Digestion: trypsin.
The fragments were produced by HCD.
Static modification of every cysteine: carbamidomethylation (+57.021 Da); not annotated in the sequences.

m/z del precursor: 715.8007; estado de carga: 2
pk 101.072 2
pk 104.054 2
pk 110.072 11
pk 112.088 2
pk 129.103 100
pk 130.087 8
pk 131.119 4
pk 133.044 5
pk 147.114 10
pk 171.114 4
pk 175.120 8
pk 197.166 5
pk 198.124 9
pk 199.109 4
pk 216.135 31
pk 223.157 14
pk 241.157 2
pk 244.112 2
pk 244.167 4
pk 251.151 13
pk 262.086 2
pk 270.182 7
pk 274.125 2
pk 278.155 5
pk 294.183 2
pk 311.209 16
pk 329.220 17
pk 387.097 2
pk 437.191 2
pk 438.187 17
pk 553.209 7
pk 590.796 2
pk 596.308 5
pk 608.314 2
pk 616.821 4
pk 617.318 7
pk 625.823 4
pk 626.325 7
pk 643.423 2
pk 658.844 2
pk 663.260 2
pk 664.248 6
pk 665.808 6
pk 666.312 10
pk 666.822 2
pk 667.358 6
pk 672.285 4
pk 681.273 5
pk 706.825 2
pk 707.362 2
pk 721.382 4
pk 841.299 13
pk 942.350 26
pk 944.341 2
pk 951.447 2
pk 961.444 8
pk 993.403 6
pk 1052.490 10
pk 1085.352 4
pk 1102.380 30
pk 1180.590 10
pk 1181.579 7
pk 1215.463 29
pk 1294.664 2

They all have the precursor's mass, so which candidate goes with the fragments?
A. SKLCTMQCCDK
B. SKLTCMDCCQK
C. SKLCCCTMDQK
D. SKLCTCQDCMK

D

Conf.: near certain
Annotation: imm(Q) at 101.072, imm(M) at 104.054, y1-H2O at 129.103, y1-NH3 at 130.087, imm(C(cam)) at 133.044, y1 at 147.114, b2-H2O at 198.124, b2-NH3 at 199.109, b2 at 216.135, int. CT at 262.086, int. LC at 274.125, y2 at 278.155, b3-H2O at 311.209, b3 at 329.220, y3 at 438.187, y4 at 553.209, y5-H2O at 663.260, y5-NH3 at 664.248, y10++ at 672.285, y5 at 681.273, y6 at 841.299, y7 at 942.350, b8 at 993.403, y8-NH3 at 1085.352, y8 at 1102.380, y9 at 1215.463